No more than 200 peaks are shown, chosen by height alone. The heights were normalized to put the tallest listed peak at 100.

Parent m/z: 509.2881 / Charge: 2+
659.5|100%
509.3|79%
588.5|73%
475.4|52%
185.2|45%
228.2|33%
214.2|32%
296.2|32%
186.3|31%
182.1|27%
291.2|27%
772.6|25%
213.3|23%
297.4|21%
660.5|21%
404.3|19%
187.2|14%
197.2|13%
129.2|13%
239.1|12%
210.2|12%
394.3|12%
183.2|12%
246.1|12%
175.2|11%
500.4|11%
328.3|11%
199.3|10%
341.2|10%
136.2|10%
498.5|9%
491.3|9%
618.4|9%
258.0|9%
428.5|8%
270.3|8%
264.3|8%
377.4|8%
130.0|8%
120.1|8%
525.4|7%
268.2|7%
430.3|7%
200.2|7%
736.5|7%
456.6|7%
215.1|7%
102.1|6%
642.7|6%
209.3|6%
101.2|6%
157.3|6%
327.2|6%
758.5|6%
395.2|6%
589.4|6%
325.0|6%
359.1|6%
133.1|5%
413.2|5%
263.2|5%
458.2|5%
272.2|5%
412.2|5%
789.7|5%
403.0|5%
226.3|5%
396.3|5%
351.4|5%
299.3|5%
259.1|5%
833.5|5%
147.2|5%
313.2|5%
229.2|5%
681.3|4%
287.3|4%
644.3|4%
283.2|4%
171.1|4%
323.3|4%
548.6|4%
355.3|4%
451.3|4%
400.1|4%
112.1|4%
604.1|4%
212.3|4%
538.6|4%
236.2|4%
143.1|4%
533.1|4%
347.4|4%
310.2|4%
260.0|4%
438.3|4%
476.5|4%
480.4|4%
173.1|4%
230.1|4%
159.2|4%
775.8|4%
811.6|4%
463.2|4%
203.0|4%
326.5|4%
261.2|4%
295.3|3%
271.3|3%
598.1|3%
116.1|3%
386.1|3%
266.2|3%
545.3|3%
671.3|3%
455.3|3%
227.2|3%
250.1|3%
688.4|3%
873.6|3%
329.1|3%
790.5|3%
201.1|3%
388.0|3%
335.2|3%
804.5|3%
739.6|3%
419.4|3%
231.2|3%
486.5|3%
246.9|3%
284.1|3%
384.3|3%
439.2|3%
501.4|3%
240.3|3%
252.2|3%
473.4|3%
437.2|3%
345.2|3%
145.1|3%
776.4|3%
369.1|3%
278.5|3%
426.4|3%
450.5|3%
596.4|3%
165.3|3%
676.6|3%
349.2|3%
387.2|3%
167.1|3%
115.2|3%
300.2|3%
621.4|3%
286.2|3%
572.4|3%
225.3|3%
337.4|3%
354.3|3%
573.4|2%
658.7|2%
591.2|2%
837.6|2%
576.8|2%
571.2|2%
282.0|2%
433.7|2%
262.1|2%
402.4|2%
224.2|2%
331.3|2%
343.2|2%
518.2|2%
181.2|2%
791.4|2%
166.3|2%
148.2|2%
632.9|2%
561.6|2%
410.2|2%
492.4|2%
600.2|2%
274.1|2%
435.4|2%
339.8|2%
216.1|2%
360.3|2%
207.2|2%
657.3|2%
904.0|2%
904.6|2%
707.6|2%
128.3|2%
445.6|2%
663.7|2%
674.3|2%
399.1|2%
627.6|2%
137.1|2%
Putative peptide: GSTLALAQTR (firm, 99%)
Modified residues: none; Monoisotopic mass: 1016.5615 Da; Mass error: +0.2 ppm; Share of listed intensity explained: 28%; Bonds covered: 7 of 9; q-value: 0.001; Protein match: Porphobilinogen deaminase (hemC, Q9RRY0); Species: Deinococcus radiodurans
Explained peaks: 659.5 y6, 588.5 y5, 475.4 y4, 228.2 b3-H2O, 772.6 y7, 660.5 y6 M+1, 404.3 y3, 246.1 b3, 175.2 y1, 500.4 prec-H2O^2+, 341.2 b4-H2O, 428.5 y8-H2O^2+, 525.4 b6-H2O, 430.3 b5, 589.4 y5 M+1, 476.5 y4 M+1, 873.6 y8, 145.1 b2, 596.4 b7-H2O

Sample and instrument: Proteins were digested with trypsin. Acquired with HCD fragmentation. Fragment tolerance: 0.5 m/z.